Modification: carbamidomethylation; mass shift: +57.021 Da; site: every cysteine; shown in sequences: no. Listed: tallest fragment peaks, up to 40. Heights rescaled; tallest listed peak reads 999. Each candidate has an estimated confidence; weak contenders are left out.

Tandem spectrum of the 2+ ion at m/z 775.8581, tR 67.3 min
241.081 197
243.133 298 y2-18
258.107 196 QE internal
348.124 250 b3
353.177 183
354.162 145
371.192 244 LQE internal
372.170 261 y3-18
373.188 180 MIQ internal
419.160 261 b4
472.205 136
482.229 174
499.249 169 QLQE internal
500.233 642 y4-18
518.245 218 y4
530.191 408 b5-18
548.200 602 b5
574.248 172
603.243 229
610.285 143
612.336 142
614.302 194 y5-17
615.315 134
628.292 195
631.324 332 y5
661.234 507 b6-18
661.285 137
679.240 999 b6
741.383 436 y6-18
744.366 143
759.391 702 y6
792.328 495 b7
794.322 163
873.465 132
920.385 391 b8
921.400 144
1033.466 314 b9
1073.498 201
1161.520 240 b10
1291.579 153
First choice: SMEAEMIQLQEEL
Confidence in the match: 0.99
PTMs: none | Formula: C64H107N15O25S2 | Monoisotopic mass: 1549.7004 Da | Share of listed intensity explained: 74% | Bonds covered: 8 of 12 | Protein: Myosin-9 (MYH9, P35579) | Residues: 1677-1689 | Cleavage: one end was not made by the enzyme | Order not shown by the fragments: S1-E3, E11-L13

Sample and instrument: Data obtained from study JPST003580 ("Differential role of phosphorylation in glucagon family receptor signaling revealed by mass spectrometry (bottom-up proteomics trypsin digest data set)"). Sample: Homo sapiens. The peptides result from digestion with trypsin.